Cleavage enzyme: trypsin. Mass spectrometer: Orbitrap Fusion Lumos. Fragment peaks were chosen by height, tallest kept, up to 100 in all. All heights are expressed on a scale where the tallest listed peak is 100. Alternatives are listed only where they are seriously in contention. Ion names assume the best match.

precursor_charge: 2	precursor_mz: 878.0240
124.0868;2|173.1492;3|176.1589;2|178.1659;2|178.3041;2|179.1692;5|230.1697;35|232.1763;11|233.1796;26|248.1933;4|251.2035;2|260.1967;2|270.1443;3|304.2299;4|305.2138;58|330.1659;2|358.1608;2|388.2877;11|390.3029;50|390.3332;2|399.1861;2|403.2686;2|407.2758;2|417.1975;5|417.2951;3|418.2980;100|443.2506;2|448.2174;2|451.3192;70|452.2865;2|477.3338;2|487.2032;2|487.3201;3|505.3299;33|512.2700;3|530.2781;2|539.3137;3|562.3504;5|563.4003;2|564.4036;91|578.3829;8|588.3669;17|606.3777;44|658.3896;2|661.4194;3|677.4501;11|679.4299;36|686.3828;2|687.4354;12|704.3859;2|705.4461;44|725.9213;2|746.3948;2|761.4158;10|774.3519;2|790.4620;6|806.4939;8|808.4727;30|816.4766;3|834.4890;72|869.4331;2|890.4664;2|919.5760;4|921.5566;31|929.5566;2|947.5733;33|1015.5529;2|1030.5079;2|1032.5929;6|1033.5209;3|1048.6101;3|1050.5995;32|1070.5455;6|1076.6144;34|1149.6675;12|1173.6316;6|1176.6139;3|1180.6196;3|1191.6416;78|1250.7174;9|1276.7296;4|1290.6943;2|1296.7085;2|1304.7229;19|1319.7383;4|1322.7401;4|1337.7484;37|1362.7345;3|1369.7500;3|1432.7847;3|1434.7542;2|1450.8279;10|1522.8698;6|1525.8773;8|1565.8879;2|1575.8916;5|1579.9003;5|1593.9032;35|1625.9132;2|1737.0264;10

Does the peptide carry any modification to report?
Modified: yes (a TMTpro tag on the N-terminus and a TMTpro tag on K10).

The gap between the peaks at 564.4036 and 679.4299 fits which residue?
The spacing of 115.0263 matches aspartate (D), whose residue mass is 115.0269.

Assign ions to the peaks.
y1 451.3192, y2 564.4036, y3 679.4299, y4 808.4727, y5 921.5566, y6 1050.5995, y7 1149.6675, y8 1250.7174, y9 1337.7484, b1 418.2980, b2 505.3299, b3 606.3777, b4 705.4461, b5 834.4890, b6 947.5733, b7 1076.6144, b8 1191.6416, b9 1304.7229, y3-H2O 661.4194, y4-H2O 790.4620, y6-H2O 1032.5929, y9-H2O 1319.7383, b2-H2O 487.3201, b3-H2O 588.3669, b4-H2O 687.4354, b5-H2O 816.4766, b6-H2O 929.5566, b8-H2O 1173.6316, a1 390.3029, a2 477.3338, a3 578.3829, a4 677.4501, a5 806.4939, a6 919.5760, a9 1276.7296, int(TVE) 330.1659, int(LED) 358.1608, int(STVE) 417.1975, int(TVEL) 443.2506, int(ELED) 487.2032, cleaved tag 305.2138

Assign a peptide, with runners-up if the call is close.
[TMTpro]-ISTVELEDLK[TMTpro] (confidence 99%)

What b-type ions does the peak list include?
b1, b2, b3, b4, b5, b6, b7, b8 and b9.

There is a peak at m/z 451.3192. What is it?
m/z 451.3192, ion y1, the last residue (K), charge 1+.

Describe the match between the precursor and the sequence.
We calculate m/z 878.0234, so the error is +0.7 ppm.

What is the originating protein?
Asporin (Aspn, Q99MQ4), residues 246 to 255.